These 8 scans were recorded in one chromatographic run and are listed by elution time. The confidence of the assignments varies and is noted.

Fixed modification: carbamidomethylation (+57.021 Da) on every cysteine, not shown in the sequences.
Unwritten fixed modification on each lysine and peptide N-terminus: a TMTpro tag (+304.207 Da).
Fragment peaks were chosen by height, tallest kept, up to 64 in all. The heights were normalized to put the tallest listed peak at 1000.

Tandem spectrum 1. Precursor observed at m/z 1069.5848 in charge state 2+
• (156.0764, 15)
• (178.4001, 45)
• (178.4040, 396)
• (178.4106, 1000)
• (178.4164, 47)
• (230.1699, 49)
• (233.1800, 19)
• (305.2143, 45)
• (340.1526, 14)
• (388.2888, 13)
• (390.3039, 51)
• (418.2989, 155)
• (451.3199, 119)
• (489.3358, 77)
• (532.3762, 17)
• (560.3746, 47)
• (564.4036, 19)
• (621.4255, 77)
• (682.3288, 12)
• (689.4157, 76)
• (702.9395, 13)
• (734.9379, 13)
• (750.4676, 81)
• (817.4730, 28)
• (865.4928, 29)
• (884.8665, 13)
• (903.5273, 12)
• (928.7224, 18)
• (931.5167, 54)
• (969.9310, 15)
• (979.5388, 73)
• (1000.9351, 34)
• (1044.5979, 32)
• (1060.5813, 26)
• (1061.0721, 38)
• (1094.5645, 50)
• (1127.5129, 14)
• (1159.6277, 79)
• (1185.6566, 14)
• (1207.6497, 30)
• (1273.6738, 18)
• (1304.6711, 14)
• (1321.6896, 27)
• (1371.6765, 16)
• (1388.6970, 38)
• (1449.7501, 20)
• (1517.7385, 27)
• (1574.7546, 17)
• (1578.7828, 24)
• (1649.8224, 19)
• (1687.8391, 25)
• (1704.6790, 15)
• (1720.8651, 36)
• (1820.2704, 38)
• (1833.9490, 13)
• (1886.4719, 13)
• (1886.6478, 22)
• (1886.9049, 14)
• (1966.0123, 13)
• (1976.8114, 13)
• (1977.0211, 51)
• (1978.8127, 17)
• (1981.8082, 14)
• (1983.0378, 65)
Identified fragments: 451.32 y1 +K, 564.40 y2 +L, 621.43 y3 +G, 750.47 y4 +E, 865.49 y5 +D, 979.54 y6 +N, 1094.56 y7 +D, 1207.65 y8 +L, 1321.69 y9 +N, 1449.75 y10 +Q, 1578.78 y11 +E, 1649.82 y12 +A, 1720.87 y13 +A, 418.30 b1 +I, 489.34 b2 +A, 560.37 b3 +A, 689.42 b4 +E, 817.47 b5 +Q, 931.52 b6 +N, 1044.60 b7 +L, 1159.63 b8 +D, 1273.67 b9 +N, 1388.70 b10 +D, 1517.74 b11 +E, 1574.75 b12 +G, 1687.84 b13 +L, 1304.67 y9-NH3, 1371.68 b10-NH3, 390.30 a1, 532.38 a3, 903.53 a6, 1060.58 parent-H2O++, 1061.07 parent-NH3++, 305.21 cleaved tag
Suggested sequence: IAAEQNLDNDEGLK
Match confidence: 99%

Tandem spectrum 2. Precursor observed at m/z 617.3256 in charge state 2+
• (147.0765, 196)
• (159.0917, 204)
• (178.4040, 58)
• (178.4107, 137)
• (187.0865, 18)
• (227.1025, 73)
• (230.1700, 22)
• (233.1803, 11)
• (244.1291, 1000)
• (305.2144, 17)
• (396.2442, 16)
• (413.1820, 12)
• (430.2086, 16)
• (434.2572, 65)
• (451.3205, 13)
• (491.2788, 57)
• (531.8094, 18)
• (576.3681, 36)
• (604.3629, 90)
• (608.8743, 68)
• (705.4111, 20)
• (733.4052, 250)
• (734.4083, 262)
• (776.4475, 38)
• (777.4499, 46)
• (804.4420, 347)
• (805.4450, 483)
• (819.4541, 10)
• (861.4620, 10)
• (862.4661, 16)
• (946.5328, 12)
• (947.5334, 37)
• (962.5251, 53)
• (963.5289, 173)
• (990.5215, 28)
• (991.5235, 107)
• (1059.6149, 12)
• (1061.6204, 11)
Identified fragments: 147.08 y1 +Q, 244.13 y2 +P, 430.21 y3 +W, 434.26 b1 +E, 491.28 b2 +G, 604.36 b3 +L, 733.41 b4 +E, 804.44 b5 +A, 990.52 b6 +W, 227.10 y2-NH3, 413.18 y3-NH3, 576.37 a3, 705.41 a4, 776.45 a5, 962.53 a6, 159.09 imm. W, 305.21 cleaved tag
Suggested sequence: EGLEAWPQ
Match confidence: 99%

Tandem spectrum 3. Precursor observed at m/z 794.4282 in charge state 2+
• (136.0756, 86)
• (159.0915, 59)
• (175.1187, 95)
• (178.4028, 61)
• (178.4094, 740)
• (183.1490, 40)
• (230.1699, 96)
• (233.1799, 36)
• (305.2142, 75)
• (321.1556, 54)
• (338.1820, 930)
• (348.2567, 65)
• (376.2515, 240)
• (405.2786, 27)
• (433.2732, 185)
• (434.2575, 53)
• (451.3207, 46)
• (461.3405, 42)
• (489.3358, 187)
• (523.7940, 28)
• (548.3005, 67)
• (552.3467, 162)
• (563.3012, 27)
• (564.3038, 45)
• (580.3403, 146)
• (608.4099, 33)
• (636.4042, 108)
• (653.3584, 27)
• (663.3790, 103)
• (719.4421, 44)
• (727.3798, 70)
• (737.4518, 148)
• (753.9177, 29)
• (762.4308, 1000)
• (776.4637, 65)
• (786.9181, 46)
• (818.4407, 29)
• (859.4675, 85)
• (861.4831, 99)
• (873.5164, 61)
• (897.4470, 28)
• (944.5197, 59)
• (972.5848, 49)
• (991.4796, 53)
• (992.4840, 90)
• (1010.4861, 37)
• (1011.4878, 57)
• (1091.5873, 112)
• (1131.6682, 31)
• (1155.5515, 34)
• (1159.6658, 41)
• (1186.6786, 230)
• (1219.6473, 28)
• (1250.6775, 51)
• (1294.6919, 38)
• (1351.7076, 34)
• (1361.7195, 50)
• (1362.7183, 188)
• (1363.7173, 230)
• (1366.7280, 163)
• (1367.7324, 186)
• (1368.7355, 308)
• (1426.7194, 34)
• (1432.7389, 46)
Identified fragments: 175.12 y1 +R, 338.18 y2 +Y, 861.48 y7, 433.27 b1 +Q, 580.34 b2 +F, 727.38 b3 +M(ox), 1250.68 b8, 321.16 y2-NH3, 944.52 y8-CH4SO, 1091.59 y9-CH4SO, 663.38 b3-CH4SO, 873.52 b5-CH4SO, 972.58 b6-CH4SO, 1186.68 b8-CH4SO, 405.28 a1, 552.35 a2, 762.43 parent-CH4SO++, 136.08 imm. Y, 305.21 cleaved tag
Suggested sequence: QFM(ox)PLVVDYR
Match confidence: 98%

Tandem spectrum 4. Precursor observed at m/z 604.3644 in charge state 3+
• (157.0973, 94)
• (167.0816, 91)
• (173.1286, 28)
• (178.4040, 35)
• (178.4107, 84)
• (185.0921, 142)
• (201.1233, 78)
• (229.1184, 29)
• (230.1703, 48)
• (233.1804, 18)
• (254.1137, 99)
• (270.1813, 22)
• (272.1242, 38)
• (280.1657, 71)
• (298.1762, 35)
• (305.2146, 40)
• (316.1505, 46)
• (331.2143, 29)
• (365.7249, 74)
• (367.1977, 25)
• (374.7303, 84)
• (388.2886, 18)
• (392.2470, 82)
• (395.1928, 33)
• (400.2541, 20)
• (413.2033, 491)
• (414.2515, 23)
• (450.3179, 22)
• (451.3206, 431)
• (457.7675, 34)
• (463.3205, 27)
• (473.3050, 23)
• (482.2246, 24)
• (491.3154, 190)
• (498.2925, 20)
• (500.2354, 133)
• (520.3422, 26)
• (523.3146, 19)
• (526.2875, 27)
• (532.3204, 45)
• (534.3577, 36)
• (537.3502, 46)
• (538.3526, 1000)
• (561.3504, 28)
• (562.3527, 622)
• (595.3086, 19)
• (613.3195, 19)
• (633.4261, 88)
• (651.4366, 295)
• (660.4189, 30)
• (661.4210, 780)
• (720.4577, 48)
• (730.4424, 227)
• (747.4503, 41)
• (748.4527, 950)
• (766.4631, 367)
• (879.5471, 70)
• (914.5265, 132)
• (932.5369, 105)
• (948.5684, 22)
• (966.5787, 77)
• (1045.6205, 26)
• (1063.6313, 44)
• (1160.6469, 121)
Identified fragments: 451.32 y1 +K, 538.35 y2 +S, 651.44 y3 +L, 766.46 y4 +D, 879.55 y5 +L, 966.58 y6 +S, 1063.63 y7 +P, 532.32 y7++, 392.25 b1 +S, 491.32 b2 +V, 562.35 b3 +A, 661.42 b4 +V, 748.45 b5 +S, 932.54 b7 +PS, 1045.62 b8 +L, 1160.65 b9 +D, 520.34 y2-H2O, 633.43 y3-H2O, 374.73 y4-H2O++, 948.57 y6-H2O, 523.31 y7-H2O++, 473.31 b2-H2O, 730.44 b5-H2O, 914.53 b7-H2O, 463.32 a2, 534.36 a3, 720.46 a5, 157.10 internal SP-CO, 167.08 internal SP-H2O, 173.13 internal SL-CO, 185.09 internal SP, 201.12 internal SL, 229.12 internal LD, 254.11 internal SPS-H2O, 270.18 internal VAV, 272.12 internal SPS, 280.17 internal PSL-H2O, 298.18 internal PSL, 316.15 internal SLD, 413.20 internal PSLD, 526.29 internal PSLDL, 613.32 internal PSLDLS, 305.21 cleaved tag
Suggested sequence: SVAVSPSLDLSK
Match confidence: 99%

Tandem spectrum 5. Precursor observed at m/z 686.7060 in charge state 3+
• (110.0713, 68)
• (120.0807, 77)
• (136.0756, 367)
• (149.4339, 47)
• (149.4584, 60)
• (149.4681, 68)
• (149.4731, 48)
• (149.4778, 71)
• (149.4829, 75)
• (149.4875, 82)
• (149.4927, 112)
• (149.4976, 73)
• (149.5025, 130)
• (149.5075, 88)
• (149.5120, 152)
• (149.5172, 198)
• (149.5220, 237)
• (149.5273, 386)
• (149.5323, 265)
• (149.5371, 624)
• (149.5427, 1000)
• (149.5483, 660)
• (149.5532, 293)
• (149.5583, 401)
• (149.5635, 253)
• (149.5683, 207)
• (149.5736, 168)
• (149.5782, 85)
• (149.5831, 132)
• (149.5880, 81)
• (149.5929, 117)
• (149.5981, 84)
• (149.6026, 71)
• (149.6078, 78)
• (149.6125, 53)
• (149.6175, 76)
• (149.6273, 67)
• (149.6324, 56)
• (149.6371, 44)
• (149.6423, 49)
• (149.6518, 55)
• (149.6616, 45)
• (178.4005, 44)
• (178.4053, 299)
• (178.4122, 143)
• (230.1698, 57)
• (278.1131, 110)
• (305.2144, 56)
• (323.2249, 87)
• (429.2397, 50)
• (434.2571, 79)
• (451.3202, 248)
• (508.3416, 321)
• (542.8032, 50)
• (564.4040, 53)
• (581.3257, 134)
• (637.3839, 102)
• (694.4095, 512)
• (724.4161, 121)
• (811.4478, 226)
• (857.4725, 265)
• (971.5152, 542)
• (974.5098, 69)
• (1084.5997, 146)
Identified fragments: 451.32 y1 +K, 508.34 y2 +G, 637.38 y3 +E, 724.42 y4 +S, 811.45 y5 +S, 974.51 y6 +Y, 434.26 b1 +E, 581.33 b2 +F, 694.41 b3 +L, 857.47 b4 +Y, 971.52 b5 +N, 1084.60 b6 +L, 120.08 imm. F, 136.08 imm. Y, 305.21 cleaved tag
Suggested sequence: EFLYNLYSSEGK
Match confidence: 99%

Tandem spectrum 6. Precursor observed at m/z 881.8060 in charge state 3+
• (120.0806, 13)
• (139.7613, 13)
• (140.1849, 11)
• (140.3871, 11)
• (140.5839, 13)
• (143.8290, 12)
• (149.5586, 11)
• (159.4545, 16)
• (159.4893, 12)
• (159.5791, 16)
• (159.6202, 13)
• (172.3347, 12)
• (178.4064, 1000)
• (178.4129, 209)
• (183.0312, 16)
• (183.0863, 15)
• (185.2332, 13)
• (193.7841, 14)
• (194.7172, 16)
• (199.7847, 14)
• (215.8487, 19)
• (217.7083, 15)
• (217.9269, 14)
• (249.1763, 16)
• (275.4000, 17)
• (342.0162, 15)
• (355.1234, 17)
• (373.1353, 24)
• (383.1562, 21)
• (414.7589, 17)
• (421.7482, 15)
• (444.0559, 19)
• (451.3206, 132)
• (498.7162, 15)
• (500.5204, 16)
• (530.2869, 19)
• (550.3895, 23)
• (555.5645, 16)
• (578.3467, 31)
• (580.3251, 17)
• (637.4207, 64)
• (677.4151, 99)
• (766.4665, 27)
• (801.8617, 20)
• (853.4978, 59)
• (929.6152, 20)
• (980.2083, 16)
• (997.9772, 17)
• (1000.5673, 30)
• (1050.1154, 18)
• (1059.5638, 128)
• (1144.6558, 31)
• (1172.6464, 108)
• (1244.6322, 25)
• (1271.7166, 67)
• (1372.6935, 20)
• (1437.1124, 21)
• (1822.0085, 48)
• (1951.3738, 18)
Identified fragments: 451.32 y1 +K, 550.39 y2 +V, 637.42 y3 +S, 766.47 y4 +E, 853.50 y5 +S, 1000.57 y6 +F, 1244.63 y8 +DE, 1372.69 y9 +Q, 578.35 b3 +SSV, 677.42 b4 +V, 1059.56 b8, 1172.65 b9 +L, 1271.72 b10 +V, 1144.66 a9, 355.12 internal QDE-H2O, 373.14 internal QDE, 383.16 internal LDD(-h2o)G, 120.08 imm. F
Suggested sequence: SSVVLDD(-h2o)GLVQDEFSESVK
Match confidence: 45%
Could also be: SSVVLD(-h2o)DGLVQDEFSESVK, probability 40%
Localization is not certain.

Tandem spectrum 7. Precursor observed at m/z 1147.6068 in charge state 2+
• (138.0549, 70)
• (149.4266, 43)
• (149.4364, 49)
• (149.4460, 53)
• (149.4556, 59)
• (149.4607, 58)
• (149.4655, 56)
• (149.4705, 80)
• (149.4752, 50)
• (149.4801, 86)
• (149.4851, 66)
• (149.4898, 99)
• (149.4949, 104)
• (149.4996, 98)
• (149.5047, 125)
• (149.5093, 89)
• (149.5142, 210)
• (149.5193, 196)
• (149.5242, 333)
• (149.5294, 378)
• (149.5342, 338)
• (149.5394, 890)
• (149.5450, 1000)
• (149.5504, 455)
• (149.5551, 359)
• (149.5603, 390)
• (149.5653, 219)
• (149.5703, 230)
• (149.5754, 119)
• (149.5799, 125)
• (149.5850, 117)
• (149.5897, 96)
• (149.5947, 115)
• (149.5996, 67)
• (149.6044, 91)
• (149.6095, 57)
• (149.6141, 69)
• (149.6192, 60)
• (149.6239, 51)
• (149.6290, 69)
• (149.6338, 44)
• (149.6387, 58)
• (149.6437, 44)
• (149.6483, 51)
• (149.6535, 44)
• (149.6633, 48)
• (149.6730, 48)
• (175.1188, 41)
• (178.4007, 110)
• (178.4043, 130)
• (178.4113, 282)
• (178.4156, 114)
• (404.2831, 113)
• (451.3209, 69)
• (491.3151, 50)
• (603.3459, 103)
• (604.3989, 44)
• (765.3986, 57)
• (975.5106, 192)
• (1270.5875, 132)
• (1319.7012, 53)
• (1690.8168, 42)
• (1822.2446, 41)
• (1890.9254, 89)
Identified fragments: 175.12 y1 +R, 603.35 y5, 975.51 y9, 1690.82 y15, 1890.93 y17 +SL, 404.28 b1 +V, 491.32 b2 +S, 604.40 b3 +L, 1319.70 b9
Suggested sequence: VSLTQEELDSGLDELSVR
Match confidence: 75%

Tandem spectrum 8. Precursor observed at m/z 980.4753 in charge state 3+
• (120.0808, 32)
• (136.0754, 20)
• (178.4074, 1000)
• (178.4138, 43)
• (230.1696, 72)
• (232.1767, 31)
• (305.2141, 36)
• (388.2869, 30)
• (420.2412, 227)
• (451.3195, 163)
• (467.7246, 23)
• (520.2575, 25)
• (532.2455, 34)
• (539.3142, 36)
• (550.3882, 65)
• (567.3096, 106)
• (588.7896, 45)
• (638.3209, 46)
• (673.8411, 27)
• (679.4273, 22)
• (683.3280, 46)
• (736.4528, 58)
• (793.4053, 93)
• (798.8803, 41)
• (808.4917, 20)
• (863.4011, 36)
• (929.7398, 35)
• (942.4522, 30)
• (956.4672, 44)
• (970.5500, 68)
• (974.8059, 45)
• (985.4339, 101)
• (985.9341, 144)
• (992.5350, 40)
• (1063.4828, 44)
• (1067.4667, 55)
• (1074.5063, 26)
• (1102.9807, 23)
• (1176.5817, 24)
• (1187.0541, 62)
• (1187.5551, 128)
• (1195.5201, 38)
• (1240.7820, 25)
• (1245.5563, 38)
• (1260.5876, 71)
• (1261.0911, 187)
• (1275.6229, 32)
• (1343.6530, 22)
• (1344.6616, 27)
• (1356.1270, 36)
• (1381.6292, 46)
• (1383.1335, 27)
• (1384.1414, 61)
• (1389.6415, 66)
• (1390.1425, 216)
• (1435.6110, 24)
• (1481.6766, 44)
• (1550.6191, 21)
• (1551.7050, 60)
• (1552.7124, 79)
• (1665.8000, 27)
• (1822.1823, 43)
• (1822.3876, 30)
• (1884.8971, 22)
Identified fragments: 451.32 y1 +K, 550.39 y2 +V, 679.43 y3 +E, 736.45 y4 +G, 970.55 y6 +YA, 1343.65 y9 +EED, 1551.71 y11 +AD(na), 1187.05 y18++, 1260.59 y19++ +F, 420.24 b1 +D, 567.31 b2 +F, 793.41 b4 +PE, 956.47 b5 +Y, 1275.62 b8 +TFA, 539.31 a2, 974.81 parent-NH3+++, 120.08 imm. F, 136.08 imm. Y, 305.21 cleaved tag, 1187.56 y18++ iso1, 1261.09 y19++ iso1, 1344.66 y9 iso1, 1552.71 y11 iso1
Suggested sequence: DFPEYTFAIADEEDYAGEVK plus a sodium ion in place of a proton (+21.982 Da), site not determined
Match confidence: 90%

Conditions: The sample analysed here came from Homo sapiens. The sample: strain: HCT116; material: cell lysate; extract: soluble fraction after 48-58 °C heat gradient; multiplexed treatments: water control, O-acetyl-ADP-ribose, ADP-ribose, nicotinamide, NAD, AMP (1 mM each). Digested with trypsin. Instrument: Orbitrap Fusion Lumos (fragmentation by HCD).